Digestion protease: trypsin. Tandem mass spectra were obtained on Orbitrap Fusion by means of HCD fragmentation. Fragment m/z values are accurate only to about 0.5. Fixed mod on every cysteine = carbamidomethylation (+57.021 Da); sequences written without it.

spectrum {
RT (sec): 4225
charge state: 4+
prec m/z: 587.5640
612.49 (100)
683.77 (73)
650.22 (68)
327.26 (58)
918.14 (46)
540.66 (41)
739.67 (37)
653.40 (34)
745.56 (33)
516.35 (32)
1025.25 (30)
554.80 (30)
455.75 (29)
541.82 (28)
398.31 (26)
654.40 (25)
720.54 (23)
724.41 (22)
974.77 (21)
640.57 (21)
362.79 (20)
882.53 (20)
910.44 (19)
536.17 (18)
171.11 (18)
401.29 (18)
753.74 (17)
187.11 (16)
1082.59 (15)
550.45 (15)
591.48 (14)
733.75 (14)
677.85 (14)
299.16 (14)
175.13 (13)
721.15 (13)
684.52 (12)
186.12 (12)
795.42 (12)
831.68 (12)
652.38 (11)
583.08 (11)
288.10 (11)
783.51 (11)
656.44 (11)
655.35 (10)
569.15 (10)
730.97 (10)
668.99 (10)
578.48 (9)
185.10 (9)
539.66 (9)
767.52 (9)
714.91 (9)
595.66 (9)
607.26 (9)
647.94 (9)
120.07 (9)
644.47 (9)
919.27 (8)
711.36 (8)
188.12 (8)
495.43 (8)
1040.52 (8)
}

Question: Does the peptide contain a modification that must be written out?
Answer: No reportable modification.

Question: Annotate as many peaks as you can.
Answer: 175.13 [y1+ +R], 288.10 [y2+ +L], 401.29 [y3+ +L], 516.35 [y4+ +D], 653.40 [y5+ +H], 327.26 [y5++], 724.41 [y6+ +A], 362.79 [y6++], 795.42 [y7+ +A], 398.31 [y7++], 910.44 [y8+ +D], 455.75 [y8++], 1082.59 [y10+ +GD], 591.48 [y11++ +V], 647.94 [y12++ +L], 882.53 [y16++], 918.14 [y17++ +A], 612.49 [y17+++], 974.77 [y18++ +L], 650.22 [y18+++], 1025.25 [y19++ +T], 683.77 [y19+++], 745.56 [y21+++ +GQ], 171.11 [b2+ +LG], 299.16 [b3+ +Q]

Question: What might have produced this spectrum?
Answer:
1) LGQTLATRPDLVGDDAAHDLLR, probability 99%

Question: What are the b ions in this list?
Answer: b2 and b3.

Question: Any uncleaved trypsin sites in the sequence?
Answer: Missed cleavages: none.

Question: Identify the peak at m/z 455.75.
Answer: mz=455.75; ion=y8++; description=the last 8 residues (DAAHDLLR), charge 2+

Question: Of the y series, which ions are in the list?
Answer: y1, y2, y3, y4, y5, y6, y7, y8, y10, y11, y12, y16, y17, y18, y19 and y21.